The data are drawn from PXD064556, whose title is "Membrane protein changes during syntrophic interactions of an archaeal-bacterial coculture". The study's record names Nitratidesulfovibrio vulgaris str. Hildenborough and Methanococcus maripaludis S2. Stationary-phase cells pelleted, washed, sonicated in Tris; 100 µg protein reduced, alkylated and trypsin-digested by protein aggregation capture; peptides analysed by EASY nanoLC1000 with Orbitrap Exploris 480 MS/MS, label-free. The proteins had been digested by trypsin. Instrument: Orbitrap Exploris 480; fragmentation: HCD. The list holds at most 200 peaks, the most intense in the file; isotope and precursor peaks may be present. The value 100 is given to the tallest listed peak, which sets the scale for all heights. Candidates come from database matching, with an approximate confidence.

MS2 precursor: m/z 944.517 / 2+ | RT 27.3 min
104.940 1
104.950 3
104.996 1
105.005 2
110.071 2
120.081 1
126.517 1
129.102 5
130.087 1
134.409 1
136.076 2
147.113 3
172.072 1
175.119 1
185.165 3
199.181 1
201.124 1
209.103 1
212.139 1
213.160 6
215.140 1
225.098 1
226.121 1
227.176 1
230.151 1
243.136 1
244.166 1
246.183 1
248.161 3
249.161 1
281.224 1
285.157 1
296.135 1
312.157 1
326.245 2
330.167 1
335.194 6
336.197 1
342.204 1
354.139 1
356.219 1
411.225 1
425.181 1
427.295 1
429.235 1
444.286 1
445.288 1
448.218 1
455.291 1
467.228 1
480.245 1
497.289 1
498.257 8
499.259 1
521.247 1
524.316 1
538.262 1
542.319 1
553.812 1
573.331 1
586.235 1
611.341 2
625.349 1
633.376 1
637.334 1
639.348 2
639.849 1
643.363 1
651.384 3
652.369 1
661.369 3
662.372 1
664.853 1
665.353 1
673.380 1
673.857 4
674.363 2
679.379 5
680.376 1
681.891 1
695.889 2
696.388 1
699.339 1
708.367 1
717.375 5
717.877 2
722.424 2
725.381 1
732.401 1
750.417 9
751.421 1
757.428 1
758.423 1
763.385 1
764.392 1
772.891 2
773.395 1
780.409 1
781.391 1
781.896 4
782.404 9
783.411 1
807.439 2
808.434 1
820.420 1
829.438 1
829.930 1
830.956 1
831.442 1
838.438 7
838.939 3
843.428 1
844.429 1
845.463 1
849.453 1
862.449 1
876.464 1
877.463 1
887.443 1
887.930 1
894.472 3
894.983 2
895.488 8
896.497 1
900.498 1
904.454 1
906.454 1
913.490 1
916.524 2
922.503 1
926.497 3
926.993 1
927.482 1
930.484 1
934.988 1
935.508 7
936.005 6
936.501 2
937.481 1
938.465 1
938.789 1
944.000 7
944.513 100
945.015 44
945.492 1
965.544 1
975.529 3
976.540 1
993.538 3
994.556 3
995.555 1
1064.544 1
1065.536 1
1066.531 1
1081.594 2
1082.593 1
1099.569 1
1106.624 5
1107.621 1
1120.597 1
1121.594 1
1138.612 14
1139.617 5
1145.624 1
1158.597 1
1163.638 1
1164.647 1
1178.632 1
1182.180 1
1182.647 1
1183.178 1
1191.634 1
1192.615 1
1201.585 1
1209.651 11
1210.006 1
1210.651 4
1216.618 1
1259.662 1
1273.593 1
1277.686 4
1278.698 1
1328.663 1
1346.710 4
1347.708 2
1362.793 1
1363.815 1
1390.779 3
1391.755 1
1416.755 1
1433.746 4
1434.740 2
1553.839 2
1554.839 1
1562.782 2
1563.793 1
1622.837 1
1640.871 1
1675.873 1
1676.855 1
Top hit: VLIESHAGSVIGNIYSTK
Probability correct: 99%
Molecular formula: C84H138N22O27 | Monoisotopic mass: 1887.0102 Da | Intensity explained: 86% | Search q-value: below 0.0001 | Source protein: AMP phosphorylase (MMP0327, Q6M0E4) | Species: Methanococcus maripaludis
Peak labels: 944.513 is p 2+, 945.015 is p 2+ isotope, 1138.612 is y11, 1209.651 is y12, 782.404 is y7, 750.417 is b7, 498.257 is y4, 895.488 is y8, 838.438 is y16 2+, 935.508 is p-H2O 2+, 335.194 is y3, 936.005 is p-H2O 2+ isotope, 213.160 is b2, 717.375 is y14 2+, 129.102 is y1-H2O, 1139.617 is y11 isotope, 679.379 is b6, 1106.624 is b11, 673.857 is y13 2+, 1346.710 is y13, 781.896 is y15 2+, 1277.686 is b13, 1433.746 is y14, 1210.651 is y12 isotope, 1390.779 is b14, 993.538 is b10, 975.529 is b10-H2O, 651.384 is a6, 838.939 is y16 2+ isotope, 185.165 is a2, 248.161 is y2, 994.556 is y9, 894.472 is b9, 661.369 is b6-H2O, 147.113 is y1, 1347.708 is y13 isotope, 1081.594 is y10, 639.348 is b13 2+, 717.877 is y14 2+ isotope, 674.363 is y13 2+ isotope, 807.439 is b8, 1562.782 is y15, 326.245 is b3, 611.341 is y5, 1553.839 is b15, 110.071 is immonium H, 772.891 is y15-H2O 2+, 936.501 is p-H2O 2+ 2nd isotope, 136.076 is immonium Y, 1434.740 is y14 isotope, 722.424 is a7, 695.889 is b14 2+, 1107.621 is b11 isotope, 1278.698 is b13 isotope, 751.421 is b7 isotope, 783.411 is y7 isotope, 725.381 is y6, 542.319 is b5, 876.464 is b9-H2O, 1163.638 is b12, 455.291 is b4, 896.497 is y8 isotope, 1554.839 is b15 isotope, 130.087 is y1-NH3, 499.259 is y4 isotope, 1563.793 is y15 isotope, 976.540 is b10-H2O isotope, 225.098 is int SH, 829.438 is y16-H2O 2+, 243.136 is int IE, 773.395 is y15-H2O 2+ isotope, 680.376 is b6 isotope, 230.151 is y2-H2O, 1082.593 is y10 isotope, 285.157 is int IGN, 662.372 is b6-H2O isotope, 995.555 is y9 isotope, 639.849 is b13 2+ isotope, 1120.597 is y11-H2O, 296.135 is int SHA, 1640.871 is b16, 356.219 is int LIE, 1675.873 is y16, 764.392 is y7-H2O, 425.181 is int ESHA, 696.388 is b14 2+ isotope, 330.167 is int IES, 467.228 is int IESH, 965.544 is a10, 354.139 is int ESH, 1191.634 is y12-H2O, 1164.647 is b12 isotope, 172.072 is int GN, 427.295 is a4, 732.401 is b7-H2O, 877.463 is b9-H2O isotope, 215.140 is int IE-CO, 1192.615 is y12-NH3, 480.245 is y4-H2O, 209.103 is int HA, 312.157 is int IES-H2O, 1145.624 is b12-H2O, 199.181 is int LI-CO, 664.853 is y13-H2O 2+, 1121.594 is y11-H2O isotope, 665.353 is y13-H2O 2+ isotope, 336.197 is y3 isotope, 227.176 is int LI, 862.449 is b17-H2O 2+, 448.218 is int GNIY, 553.812 is b11 2+